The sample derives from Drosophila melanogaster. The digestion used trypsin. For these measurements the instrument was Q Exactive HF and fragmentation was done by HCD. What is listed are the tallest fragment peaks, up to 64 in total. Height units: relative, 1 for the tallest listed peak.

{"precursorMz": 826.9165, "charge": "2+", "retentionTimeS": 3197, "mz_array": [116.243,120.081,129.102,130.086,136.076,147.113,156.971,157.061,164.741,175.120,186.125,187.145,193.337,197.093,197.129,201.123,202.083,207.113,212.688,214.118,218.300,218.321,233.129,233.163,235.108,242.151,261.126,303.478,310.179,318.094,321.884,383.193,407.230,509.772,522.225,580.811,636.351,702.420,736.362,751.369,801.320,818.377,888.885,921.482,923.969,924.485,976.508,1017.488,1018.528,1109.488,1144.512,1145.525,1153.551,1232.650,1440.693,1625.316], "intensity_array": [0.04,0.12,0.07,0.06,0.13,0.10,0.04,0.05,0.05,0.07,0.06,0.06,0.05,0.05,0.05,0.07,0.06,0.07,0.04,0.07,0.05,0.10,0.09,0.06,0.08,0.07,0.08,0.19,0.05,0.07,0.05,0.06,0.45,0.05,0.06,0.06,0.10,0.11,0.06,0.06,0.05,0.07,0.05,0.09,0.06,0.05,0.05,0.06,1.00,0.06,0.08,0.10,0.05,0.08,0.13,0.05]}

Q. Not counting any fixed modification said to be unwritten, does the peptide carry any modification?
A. Negative.

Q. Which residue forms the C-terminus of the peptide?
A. The residue is arginine (R).

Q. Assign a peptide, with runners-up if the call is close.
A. AYADTLPGLDQYAVR, probability 0.99

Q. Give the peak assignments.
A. y1 at 175.120, y5 at 636.351, y6 at 751.369, y8 at 921.482, y9 at 1018.528, y9^2 at 509.772, y11 at 1232.650, b2 at 235.108, b5 at 522.225, b10 at 1017.488, b11 at 1145.525, a2 at 207.113, int(PGLD) at 383.193, immonium Y at 136.076

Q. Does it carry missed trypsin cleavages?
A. None.